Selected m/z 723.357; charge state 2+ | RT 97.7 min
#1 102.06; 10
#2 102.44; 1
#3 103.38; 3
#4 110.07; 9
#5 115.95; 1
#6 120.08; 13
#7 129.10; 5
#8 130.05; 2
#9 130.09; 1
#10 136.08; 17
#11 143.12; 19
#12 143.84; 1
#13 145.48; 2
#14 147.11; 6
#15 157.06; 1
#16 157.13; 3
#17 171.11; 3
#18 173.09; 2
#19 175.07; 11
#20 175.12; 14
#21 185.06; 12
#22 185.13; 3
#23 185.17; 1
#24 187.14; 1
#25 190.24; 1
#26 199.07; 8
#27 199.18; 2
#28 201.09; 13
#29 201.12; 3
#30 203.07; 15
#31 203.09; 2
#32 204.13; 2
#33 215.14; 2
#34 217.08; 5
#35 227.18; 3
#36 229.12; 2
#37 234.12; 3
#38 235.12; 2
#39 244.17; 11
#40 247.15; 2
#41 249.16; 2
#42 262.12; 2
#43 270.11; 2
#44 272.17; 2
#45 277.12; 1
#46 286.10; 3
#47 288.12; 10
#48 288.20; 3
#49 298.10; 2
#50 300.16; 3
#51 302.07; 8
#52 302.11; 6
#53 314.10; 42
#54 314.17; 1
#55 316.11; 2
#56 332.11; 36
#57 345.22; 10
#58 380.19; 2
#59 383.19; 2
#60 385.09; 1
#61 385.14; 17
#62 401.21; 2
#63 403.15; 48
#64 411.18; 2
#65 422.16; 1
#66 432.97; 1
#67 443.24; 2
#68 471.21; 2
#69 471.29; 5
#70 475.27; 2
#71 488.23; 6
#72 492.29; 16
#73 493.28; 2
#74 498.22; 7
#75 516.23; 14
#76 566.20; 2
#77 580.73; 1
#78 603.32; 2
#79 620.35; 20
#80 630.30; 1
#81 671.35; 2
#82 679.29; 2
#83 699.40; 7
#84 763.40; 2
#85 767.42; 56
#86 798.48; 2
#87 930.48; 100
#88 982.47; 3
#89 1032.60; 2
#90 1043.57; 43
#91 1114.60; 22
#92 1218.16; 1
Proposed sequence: DSEALYFQFGIR
Assignment confidence: secure, 99%
Mods: none; Elemental formula: C67H96N16O20; Matched intensity: 81%; Bonds covered: 10 of 11; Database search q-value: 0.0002
Assignments: {"175.12": "y1+", "288.20": "y2+", "345.22": "y3+", "492.29": "y4+", "620.35": "y5+", "767.42": "y6+", "930.48": "y7+", "1043.57": "y8+", "1114.60": "y9+", "203.07": "b2+", "332.11": "b3+", "403.15": "b4+", "516.23": "b5+", "679.29": "b6+", "475.27": "y4-NH3+", "603.32": "y5-NH3+", "185.06": "b2-H2O+", "314.10": "b3-H2O+", "385.14": "b4-H2O+", "498.22": "b5-H2O+", "175.07": "a2+", "488.23": "a5+", "143.12": "internal GI-CO", "157.13": "internal AL-CO", "171.11": "internal GI", "173.09": "internal EA-CO", "185.13": "internal AL", "199.07": "internal SE-H2O", "201.09": "internal EA", "217.08": "internal SE", "270.11": "internal SEA-H2O", "288.12": "internal SEA", "401.21": "internal SEAL", "102.06": "immonium E", "120.08": "immonium F", "136.08": "immonium Y"}

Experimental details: Source species: Arabidopsis thaliana. The sample was digested using trypsin. Data were collected with HCD fragmentation on Q Exactive HF.